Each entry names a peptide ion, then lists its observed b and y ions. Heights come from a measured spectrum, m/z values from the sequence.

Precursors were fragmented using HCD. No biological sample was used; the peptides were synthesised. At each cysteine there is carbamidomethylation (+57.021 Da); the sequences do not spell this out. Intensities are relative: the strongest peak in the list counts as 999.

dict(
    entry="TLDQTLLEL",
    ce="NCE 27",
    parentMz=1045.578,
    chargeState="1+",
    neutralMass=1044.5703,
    mz=np.array([330.166,458.225,559.272,672.356,785.440,914.483]),
    intensity=np.array([329,424,479,821,657,999]),
    label=["b3","b4","b5","b6","b7","b8"]
)

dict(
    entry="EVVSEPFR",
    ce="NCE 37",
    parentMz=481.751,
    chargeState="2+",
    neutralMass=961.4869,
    mz=np.array([175.119,229.118,322.187,419.240,548.283,635.315,734.383,833.452]),
    intensity=np.array([350,270,50,999,140,819,500,10]),
    label=["y1","b2","y2","y3","y4","y5","y6","y7"]
)

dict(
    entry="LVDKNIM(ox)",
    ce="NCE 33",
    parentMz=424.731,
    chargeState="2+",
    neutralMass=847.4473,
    mz=np.array([166.053,213.160,279.137,328.187,368.189,393.180,521.275,570.325,636.302,683.409,735.371]),
    intensity=np.array([350,180,200,20,10,170,150,230,999,20,360]),
    label=["y1","b2","y2","b3","y6^2","y3","y4","b5","y5","b6","y6"]
)

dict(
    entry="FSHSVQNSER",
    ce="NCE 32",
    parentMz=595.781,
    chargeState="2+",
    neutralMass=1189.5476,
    mz=np.array([175.119,235.108,304.162,372.167,391.194,459.199,478.731,505.237,522.247,558.267,633.295,686.326,732.363,819.396,956.454,1043.486]),
    intensity=np.array([130,30,10,150,30,90,989,90,280,30,300,10,410,999,130,10]),
    label=["y1","b2","y2","b3","y3","b4","y8^2","y4","y9^2","b5","y5","b6","y6","y7","y8","y9"]
)

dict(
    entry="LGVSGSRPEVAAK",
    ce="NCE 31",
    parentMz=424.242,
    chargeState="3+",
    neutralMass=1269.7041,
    mz=np.array([147.113,171.113,218.150,270.181,289.187,388.255,429.246,442.235,457.756,501.267,550.807,579.317,614.351,883.463,914.505,1001.537]),
    intensity=np.array([330,180,210,20,100,50,10,10,150,769,280,999,30,50,50,150]),
    label=["y1","b2","y2","b3","y3","y4","y8^2","b9^2","y9^2","b6","y11^2","y12^2","y6","b9","y9","y10"]
)

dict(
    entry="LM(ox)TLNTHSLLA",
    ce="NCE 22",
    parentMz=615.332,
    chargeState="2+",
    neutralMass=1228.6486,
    mz=np.array([203.139,261.127,362.174,457.724,475.258,514.266,540.314,558.790,570.808,641.362,755.405,827.408,868.489,914.440,969.536,1027.524,1116.572]),
    intensity=np.array([310,310,90,100,30,569,30,70,999,50,120,50,100,50,599,519,40]),
    label=["y2","b2","b3","b8^2","b4","b9^2","y5","y10^2","b10^2","y6","y7","b7","y8","b8","y9","b9","y10"]
)

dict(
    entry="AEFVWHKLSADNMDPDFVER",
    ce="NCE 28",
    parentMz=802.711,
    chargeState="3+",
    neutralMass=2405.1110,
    mz=np.array([175.119,201.087,304.162,348.155,381.693,403.230,439.206,447.224,549.790,550.298,633.303,642.822,665.325,699.844,762.378,765.364,770.362,818.885,822.877,877.405,887.415,898.457,980.455,1008.445,1011.541,1029.989,1103.523,1122.488,1237.515,1308.552,1395.584]),
    intensity=np.array([70,230,20,280,190,20,20,80,20,180,20,130,70,70,999,70,30,70,280,360,120,20,280,100,60,80,80,130,50,20,30]),
    label=["y1","b2","y2","b3","y6^2","y3","y7^2","b4","b9^2","y4","b5","b11^2","y5","b12^2","y6","b13^2","b6","y14^2","b14^2","y7","y15^2","b7","y16^2","y8","b8","y17^2","y18^2","y9","y10","y11","y12"]
)

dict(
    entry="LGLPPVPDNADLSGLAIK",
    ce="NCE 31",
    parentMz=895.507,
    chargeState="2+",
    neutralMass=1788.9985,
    mz=np.array([147.113,171.113,260.197,284.197,331.234,381.250,501.340,577.371,588.372,607.325,656.859,701.456,705.385,753.912,816.483,887.520,1001.563,1213.642,1312.711,1409.763,1506.816]),
    intensity=np.array([60,20,50,30,40,30,20,80,30,50,10,50,10,999,10,10,40,300,20,90,30]),
    label=["y1","b2","y2","b3","y3","b4","y5","b6","y6","y12^2","y13^2","y7","y14^2","y15^2","y8","y9","y10","y12","y13","y14","y15"]
)